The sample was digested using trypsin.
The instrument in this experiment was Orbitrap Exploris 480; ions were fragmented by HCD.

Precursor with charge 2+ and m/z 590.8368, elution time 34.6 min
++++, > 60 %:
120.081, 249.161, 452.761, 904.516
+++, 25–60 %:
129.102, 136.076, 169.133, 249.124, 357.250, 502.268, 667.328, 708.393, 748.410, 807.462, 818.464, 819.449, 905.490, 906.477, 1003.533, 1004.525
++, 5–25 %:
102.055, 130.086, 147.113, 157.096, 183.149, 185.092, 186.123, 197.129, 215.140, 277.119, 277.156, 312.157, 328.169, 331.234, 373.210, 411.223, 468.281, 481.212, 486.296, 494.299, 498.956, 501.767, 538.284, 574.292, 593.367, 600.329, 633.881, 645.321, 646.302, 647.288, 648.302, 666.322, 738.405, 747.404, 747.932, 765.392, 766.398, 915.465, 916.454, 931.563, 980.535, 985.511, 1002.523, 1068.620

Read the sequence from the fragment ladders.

Precursor neutral mass is 1179.659 Da (m/z 590.8368, charge state 2+).

The y-ion series, read from the C-terminus, with a start of 19.018 (water plus a proton):
y1 147.113: +128.095 = K
y3 331.234: +184.121 = tentatively A + L/I, order unknown
y4 494.299: +163.065 = Y
y5 593.367: +99.068 = V
y6 708.393: +115.026 = D
y7 807.462: +99.069 = V
y8 904.516: +97.054 = P
Interval from the last y ion to the full peptide (MH+): 276.15 = tentatively L/I + Y, order unknown

These steps get as far as [276.15 Da]PVDVY[184.121 Da]K, leaving the gaps open.

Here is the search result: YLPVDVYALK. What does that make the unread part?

276.15: YL, 276.147 by calculation
184.121: AL, 184.121 by calculation
Total: 1179.654 Da calculated, 1179.659 Da from the precursor.

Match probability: 0.99
Fragment annotation: 129.102 y1-H2O, 130.086 y1-NH3, 136.076 immonium Y, 147.113 y1, 249.161 a2, 277.156 b2, 312.157 int PVD, 331.234 y3, 411.223 int PVDV, 452.761 y8²⁺, 494.299 y4, 574.292 int PVDVY, 593.367 y5, 645.321 int PVDVYA, 708.393 y6, 807.462 y7, 904.516 y8